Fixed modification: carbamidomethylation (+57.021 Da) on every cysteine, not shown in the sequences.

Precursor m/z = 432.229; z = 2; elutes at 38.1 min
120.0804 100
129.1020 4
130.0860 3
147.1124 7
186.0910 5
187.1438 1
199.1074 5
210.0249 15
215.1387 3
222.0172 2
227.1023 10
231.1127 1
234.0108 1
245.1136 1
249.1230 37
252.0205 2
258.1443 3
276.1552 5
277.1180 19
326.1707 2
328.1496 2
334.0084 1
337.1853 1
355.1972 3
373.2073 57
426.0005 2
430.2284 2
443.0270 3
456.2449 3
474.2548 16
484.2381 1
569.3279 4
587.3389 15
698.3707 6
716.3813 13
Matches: {"FEITPEK": "very high, 99%"}
PTMs: none | Matched intensity: 89% | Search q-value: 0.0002 | Observed mass: 862.443 Da | Peptide ends: one end was not made by the enzyme
Fragment matches: 120.0804 [immonium F]; 373.2073 [y3]; 249.1230 [a2]; 277.1180 [b2]; 474.2548 [y4]; 587.3389 [y5]; 716.3813 [y6]; 227.1023 [int PE]; 147.1124 [y1]; 698.3707 [y6-H2O]; 199.1074 [int TP]; 276.1552 [y2]; 129.1020 [y1-H2O]; 569.3279 [y5-H2O]; 130.0860 [y1-NH3]; 355.1972 [y3-H2O]; 215.1387 [int IT]; 258.1443 [y2-H2O]; 456.2449 [y4-H2O]; 328.1496 [int TPE]; 187.1438 [int IT-CO]

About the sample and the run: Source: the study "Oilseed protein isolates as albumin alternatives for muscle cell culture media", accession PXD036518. Sample details: organism: Glycine max; material: soybean protein isolate; extract: alkaline extraction, acid precipitation, soluble at pH 7.2, ultrafiltration 3 kDa. The proteins underwent trypsin digestion. The fragmentation method was HCD, and the measurements were made on Orbitrap Exploris 480.